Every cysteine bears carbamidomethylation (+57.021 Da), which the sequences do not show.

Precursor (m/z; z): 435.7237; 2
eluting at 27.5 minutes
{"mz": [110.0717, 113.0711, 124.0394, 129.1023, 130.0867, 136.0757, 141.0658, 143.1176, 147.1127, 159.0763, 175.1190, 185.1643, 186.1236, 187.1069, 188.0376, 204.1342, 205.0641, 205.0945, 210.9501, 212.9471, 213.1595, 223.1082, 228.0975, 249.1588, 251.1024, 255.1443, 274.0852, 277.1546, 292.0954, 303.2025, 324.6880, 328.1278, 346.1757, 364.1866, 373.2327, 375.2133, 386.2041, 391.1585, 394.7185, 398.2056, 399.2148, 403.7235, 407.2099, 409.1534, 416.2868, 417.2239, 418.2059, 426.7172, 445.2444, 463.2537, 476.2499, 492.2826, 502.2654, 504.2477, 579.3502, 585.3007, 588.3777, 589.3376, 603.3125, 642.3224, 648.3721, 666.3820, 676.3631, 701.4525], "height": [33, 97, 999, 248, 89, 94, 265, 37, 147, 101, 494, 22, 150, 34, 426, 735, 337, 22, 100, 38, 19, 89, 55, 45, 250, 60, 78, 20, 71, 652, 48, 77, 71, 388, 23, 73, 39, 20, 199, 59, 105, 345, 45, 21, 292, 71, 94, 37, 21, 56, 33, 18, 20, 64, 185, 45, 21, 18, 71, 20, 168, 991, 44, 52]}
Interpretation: GM(+15.99)SYIVGK
Est. probability: 99%
Modifications: oxidation on M2
Elemental formula: C38H63N9O12S
Calculated monoisotopic mass: 869.4317 Da
Matched intensity: 65%
Cleavages seen: 7 of 7
Organism: Homo sapiens
Observed mass: 869.433 Da
Residues the ladder does not order: none
Annotated peaks: 147.1127 [y1], 204.1342 [y2], 303.2025 [y3], 416.2868 [y4], 579.3502 [y5], 666.3820 [y6], 407.2099 [y7^2], 205.0641 [b2], 292.0954 [b3], 129.1023 [y1-H2O], 130.0867 [y1-NH3], 186.1236 [y2-H2O], 187.1069 [y2-NH3], 648.3721 [y6-H2O], 324.6880 [y6-H2O^2], 375.2133 [y7-CH4SO^2], 398.2056 [y7-H2O^2], 141.0658 [b2-CH4SO], 228.0975 [b3-CH4SO], 274.0852 [b3-H2O], 391.1585 [b4-CH4SO], 504.2477 [b5-CH4SO], 603.3125 [b6-CH4SO], 403.7235 [precursor-CH4SO^2], 426.7172 [precursor-H2O^2], 185.1643 [int. IV-CO], 213.1595 [int. IV], 223.1082 [int. SY-CO], 249.1588 [int. YI-CO], 251.1024 [int. SY], 277.1546 [int. YI], 346.1757 [int. SYI-H2O], 364.1866 [int. SYI], 463.2537 [int. SYIV], 136.0757 [imm. Y]

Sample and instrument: The material is from Homo sapiens. Peptides were generated by digestion with trypsin. The fragmentation method was HCD.